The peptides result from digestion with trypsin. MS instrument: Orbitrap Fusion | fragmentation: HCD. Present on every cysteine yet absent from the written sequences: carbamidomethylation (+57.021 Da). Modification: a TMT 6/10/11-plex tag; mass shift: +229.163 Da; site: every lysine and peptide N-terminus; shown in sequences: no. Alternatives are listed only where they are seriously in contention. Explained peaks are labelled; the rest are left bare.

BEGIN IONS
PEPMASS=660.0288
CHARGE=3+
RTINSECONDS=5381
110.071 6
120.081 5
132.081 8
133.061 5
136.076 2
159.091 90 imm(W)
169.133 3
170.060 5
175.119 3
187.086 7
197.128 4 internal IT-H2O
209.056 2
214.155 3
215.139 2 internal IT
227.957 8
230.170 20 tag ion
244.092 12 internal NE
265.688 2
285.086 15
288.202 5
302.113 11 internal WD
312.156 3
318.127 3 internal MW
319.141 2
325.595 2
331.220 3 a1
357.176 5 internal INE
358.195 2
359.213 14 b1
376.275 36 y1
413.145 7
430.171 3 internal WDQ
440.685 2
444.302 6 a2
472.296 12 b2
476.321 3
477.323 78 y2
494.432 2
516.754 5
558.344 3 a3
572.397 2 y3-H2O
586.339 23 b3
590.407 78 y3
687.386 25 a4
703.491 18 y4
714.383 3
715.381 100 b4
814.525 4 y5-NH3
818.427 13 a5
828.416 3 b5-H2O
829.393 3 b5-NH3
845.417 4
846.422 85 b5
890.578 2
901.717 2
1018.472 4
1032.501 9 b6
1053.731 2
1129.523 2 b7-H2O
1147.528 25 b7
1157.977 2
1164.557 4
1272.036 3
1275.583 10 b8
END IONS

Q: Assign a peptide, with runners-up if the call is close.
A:
1. EINEMWDQIITK (confidence 99%)

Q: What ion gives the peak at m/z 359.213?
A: The signal at m/z 359.213 corresponds to b1, namely the first residue (E), charge 1+.

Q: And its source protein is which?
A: Spectrin alpha chain (alpha-Spec, P13395), residues 1264 to 1275.

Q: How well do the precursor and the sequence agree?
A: Error -0.1 ppm vs. calculated m/z 660.0288.